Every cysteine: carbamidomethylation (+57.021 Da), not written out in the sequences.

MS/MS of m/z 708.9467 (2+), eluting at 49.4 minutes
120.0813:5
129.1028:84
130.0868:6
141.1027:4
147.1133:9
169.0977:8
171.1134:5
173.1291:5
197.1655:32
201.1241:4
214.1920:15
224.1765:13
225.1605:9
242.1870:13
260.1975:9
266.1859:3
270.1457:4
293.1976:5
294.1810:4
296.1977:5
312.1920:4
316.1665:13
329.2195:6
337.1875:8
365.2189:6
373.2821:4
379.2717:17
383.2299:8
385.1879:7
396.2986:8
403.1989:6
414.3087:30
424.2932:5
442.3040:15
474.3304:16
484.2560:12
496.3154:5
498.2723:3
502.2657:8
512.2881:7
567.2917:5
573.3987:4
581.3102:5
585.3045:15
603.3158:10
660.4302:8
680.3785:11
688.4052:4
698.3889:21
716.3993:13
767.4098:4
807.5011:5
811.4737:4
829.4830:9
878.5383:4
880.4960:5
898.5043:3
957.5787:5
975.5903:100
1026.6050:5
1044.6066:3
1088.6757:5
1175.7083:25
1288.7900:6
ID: KISIPAFSVTLIK - confident
Mods: none
Formula: C68H117N15O17
Mass error: +2.6 ppm
Share of listed intensity explained: 66%
Backbone bonds with an ion: 12 of 12
Observed mass: 1415.879 Da
Order taken from the database: none
Peaks accounted for: Imm-F at 120.0813; y1-H2O at 129.1028; y1-NH3 at 130.0868; int. PA-CO at 141.1027; y1 at 147.1133; int. PA at 169.0977; int. IS-CO at 173.1291; int. IS at 201.1241; a2 at 214.1920; b2-H2O at 224.1765; b2-NH3 at 225.1605; b2 at 242.1870; y2 at 260.1975; b3-NH3 at 312.1920; int. PAF at 316.1665; b3 at 329.2195; y3 at 373.2821; int. PAFS at 403.1989; a4 at 414.3087; b4-H2O at 424.2932; b4 at 442.3040; y4 at 474.3304; int. PAFSV at 502.2657; y5 at 573.3987; int. PAFSVT at 603.3158; y6 at 660.4302; y7 at 807.5011; y8 at 878.5383; y9-H2O at 957.5787; y9 at 975.5903; b10-H2O at 1026.6050; b10 at 1044.6066; y10 at 1088.6757; y11 at 1175.7083; y12 at 1288.7900

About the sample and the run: Biological source: Homo sapiens. The peptide ions were fragmented by HCD.